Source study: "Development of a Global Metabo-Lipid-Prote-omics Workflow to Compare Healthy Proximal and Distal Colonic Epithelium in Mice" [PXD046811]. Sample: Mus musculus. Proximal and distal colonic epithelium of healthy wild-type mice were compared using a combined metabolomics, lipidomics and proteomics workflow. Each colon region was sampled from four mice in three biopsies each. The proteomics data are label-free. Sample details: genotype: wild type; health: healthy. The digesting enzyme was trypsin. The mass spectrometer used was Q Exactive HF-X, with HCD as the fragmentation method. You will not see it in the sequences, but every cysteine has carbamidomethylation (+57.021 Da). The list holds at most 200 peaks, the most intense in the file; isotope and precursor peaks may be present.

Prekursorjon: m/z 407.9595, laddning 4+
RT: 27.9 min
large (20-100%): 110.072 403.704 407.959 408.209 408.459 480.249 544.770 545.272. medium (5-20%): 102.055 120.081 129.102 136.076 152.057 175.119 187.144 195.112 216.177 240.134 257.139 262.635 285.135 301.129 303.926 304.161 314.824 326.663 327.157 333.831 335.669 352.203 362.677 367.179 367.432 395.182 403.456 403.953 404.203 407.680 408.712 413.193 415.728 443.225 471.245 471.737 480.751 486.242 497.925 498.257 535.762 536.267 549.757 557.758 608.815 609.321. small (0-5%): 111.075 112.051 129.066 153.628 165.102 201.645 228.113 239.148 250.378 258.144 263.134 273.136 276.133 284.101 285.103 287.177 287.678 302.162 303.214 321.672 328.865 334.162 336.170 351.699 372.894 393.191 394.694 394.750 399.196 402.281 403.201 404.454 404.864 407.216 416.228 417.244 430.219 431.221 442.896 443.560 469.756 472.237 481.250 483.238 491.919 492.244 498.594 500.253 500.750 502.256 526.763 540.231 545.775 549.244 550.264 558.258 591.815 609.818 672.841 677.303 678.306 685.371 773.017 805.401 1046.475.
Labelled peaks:
* 175.12 = y1 +R
* 304.16 = y2 +E
* 417.24 = y3 +L
* 287.18 = y4++ +R
* 351.70 = y5++ +E
* 415.73 = y6++ +Q
* 480.25 = y7++ +E
* 544.77 = y8++ +E
* 608.82 = y9++ +K
* 672.84 = y10++ +Q
* 497.93 = y11+++ +F
* 285.14 = b2 +HF
* 413.19 = b3 +Q
* 335.67 = b5++ +KE
* 404.86 = b9+++
* 471.25 = y7-H2O++
* 471.74 = y7-NH3++
* 535.76 = y8-H2O++
* 395.18 = b3-H2O
* 262.64 = b4-NH3++
* 326.66 = b5-H2O++
* 327.16 = b5-NH3++
* 257.14 = a2
* 403.46 = precursor-H2O++++
* 403.70 = precursor-NH3++++
* 407.96 = precursor++++
* 240.13 = int KE-H2O
* 258.14 = int KE
* 276.13 = int FQ
* 102.06 = imm E
* 110.07 = imm H
* 120.08 = imm F
* 111.08 = imm H 13C
* 263.13 = b4-NH3++ 13C
* 287.68 = y4++ 13C
* 336.17 = b5++ 13C
* 403.95 = precursor-NH3++++ 13C
* 404.20 = precursor-NH3++++ 13C2
* 404.45 = precursor-NH3++++ 13C3
* 408.21 = precursor++++ 13C
* 408.46 = precursor++++ 13C2
* 408.71 = precursor++++ 13C3
* 416.23 = y6++ 13C
* 472.24 = y7-NH3++ 13C
* 480.75 = y7++ 13C
* 481.25 = y7++ 13C2
* 498.26 = y11+++ 13C
* 498.59 = y11+++ 13C2
* 536.27 = y8-H2O++ 13C
* 545.27 = y8++ 13C
* 545.78 = y8++ 13C2
* 609.32 = y9++ 13C
* 609.82 = y9++ 13C2
Best match: HFQKEEQERLER (99%)
Modifications: none | Elemental formula: C69H109N23O23 | Precursor mass error: +1.4 ppm | Cleavages seen: 11 of 11 | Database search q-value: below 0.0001 | From protein: Ensconsin (Map7, O88735) | Location: 571-582 | Neutral mass: 1627.809 Da | Order not fixed by the main ion series: none